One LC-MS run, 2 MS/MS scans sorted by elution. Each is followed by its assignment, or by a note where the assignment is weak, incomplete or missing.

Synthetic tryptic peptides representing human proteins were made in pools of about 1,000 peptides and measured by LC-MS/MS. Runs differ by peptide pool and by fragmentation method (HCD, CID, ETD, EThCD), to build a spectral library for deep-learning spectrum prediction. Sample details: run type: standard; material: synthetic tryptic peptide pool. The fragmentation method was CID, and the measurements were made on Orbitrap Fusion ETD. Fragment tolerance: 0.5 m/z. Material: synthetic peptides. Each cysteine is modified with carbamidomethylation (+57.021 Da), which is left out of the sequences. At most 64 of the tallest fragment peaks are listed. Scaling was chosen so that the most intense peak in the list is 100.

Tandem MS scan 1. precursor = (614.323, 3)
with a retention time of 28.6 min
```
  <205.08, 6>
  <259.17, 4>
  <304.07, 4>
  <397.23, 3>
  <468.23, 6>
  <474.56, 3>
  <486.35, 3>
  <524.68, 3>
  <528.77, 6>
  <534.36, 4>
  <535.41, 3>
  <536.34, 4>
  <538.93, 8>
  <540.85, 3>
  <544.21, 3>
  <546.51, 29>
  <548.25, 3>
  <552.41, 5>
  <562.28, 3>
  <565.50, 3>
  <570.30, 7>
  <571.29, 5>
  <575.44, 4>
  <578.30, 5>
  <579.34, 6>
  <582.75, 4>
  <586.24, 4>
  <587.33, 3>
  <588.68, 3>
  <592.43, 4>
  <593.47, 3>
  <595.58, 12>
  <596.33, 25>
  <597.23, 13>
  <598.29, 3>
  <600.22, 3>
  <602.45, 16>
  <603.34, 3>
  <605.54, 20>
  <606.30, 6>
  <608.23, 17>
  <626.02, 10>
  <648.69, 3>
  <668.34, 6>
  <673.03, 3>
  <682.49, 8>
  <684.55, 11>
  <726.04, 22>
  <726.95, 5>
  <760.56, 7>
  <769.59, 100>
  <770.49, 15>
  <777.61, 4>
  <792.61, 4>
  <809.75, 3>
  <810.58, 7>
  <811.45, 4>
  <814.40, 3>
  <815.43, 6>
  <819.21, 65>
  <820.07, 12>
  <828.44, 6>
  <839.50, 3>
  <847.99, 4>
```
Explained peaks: none
Possible identities: none found

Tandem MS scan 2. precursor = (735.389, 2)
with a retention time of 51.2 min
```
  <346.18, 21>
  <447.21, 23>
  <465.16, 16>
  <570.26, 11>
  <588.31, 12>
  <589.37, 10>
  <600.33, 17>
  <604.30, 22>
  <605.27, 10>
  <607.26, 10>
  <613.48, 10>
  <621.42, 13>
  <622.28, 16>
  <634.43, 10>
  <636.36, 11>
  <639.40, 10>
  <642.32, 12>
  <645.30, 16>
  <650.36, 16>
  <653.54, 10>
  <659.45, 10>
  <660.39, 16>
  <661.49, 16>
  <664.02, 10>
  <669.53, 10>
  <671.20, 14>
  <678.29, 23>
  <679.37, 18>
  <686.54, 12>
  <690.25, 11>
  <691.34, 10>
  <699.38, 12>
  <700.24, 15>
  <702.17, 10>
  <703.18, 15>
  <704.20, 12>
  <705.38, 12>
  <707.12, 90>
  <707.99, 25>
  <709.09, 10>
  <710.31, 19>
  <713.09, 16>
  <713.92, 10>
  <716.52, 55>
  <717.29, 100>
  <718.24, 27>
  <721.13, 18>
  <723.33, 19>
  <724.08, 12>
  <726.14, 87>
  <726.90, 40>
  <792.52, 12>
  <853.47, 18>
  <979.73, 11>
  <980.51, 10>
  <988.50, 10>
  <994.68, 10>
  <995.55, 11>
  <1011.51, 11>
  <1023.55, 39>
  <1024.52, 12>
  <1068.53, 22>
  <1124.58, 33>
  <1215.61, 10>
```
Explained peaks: none
Possible identities: no reliable match